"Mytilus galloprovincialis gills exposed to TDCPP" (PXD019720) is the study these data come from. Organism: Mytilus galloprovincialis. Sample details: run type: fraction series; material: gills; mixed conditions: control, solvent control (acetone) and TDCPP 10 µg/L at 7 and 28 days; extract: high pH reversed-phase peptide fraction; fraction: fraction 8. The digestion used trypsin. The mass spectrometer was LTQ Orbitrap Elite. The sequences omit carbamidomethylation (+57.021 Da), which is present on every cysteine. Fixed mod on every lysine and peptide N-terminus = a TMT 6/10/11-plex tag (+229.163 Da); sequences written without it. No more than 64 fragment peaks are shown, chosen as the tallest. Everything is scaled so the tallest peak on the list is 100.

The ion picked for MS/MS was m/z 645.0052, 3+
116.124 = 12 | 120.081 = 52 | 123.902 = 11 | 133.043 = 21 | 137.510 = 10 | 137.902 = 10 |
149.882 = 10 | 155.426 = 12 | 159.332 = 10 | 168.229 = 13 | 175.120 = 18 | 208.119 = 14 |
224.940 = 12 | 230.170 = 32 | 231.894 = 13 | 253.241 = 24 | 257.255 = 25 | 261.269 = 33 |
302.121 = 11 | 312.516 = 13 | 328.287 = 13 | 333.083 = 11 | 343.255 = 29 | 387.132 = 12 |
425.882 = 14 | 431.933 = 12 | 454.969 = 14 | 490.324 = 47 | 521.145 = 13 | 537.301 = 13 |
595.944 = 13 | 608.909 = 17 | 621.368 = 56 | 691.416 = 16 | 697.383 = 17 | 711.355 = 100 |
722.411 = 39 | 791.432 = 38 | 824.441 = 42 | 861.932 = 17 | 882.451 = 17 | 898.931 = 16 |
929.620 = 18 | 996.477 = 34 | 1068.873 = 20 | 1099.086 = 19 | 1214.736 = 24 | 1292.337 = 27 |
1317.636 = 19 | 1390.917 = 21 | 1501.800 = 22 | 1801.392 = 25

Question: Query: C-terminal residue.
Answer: R, that is, arginine.

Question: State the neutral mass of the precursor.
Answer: The value is 1931.994 Da, the product of (m/z − 1.00728) and 3.

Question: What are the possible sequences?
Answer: IFMTCNLIGGFFQR
How sure: 99%

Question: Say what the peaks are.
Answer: 120.081 (Imm-F) | 133.043 (Imm-C(cam)) | 175.120 (y1) | 230.170 (intact tag) | 343.255 (b1) | 490.324 (b2) | 621.368 (b3) | 711.355 (y6) | 722.411 (b4) | 824.441 (y7) | 882.451 (b5) | 996.477 (b6)

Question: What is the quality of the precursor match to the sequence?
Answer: Since the calculated m/z is 645.0057, the error works out to -0.8 ppm.

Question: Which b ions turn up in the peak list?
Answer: b1, b2, b3, b4, b5 and b6.